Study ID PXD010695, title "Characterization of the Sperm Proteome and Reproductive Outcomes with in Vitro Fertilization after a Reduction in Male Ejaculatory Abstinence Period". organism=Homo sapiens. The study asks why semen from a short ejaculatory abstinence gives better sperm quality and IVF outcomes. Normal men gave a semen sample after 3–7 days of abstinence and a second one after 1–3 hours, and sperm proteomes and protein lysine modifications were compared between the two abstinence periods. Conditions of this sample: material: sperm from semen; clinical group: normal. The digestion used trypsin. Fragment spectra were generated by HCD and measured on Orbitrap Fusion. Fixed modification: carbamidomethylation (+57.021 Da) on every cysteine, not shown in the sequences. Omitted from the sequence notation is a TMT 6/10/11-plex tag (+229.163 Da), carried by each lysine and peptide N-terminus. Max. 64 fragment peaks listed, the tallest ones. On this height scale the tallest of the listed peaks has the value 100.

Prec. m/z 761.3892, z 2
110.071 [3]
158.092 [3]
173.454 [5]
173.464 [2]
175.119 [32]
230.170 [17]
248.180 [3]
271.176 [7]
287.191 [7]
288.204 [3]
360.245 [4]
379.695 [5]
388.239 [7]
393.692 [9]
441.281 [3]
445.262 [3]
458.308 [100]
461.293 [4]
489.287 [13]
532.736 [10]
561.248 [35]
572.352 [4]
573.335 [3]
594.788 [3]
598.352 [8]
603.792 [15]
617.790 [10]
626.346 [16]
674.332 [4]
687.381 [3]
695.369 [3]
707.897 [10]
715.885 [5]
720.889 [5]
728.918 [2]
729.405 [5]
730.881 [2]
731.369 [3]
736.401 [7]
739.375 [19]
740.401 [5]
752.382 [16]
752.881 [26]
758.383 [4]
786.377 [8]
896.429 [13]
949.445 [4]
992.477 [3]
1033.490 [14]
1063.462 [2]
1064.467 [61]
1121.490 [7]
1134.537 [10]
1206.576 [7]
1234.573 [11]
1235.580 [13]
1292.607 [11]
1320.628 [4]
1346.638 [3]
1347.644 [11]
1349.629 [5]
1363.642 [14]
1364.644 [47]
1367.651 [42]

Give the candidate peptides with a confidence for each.
GTTHCYDGLLR
Reliability: very high

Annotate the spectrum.
imm H	110.071
y1-NH3	158.092
y1	175.119
cleaved tag	230.170
y2-NH3	271.176
b1	287.191
y2	288.204
a2	360.245
b2	388.239
b5++	393.692
y4-NH3	441.281
y4	458.308
a3	461.293
b3	489.287
b7++	532.736
b8++	561.248
y5	573.335
a4	598.352
b9++	617.790
b4	626.346
b10++	674.332
y6	736.401
p-H2O++	752.382
p-NH3++	752.881
a5	758.383
b5	786.377
y7	896.429
b6	949.445
y8	1033.490
b7	1064.467
b8	1121.490
y9	1134.537
a9	1206.576
b9	1234.573
y10	1235.580
b10	1347.644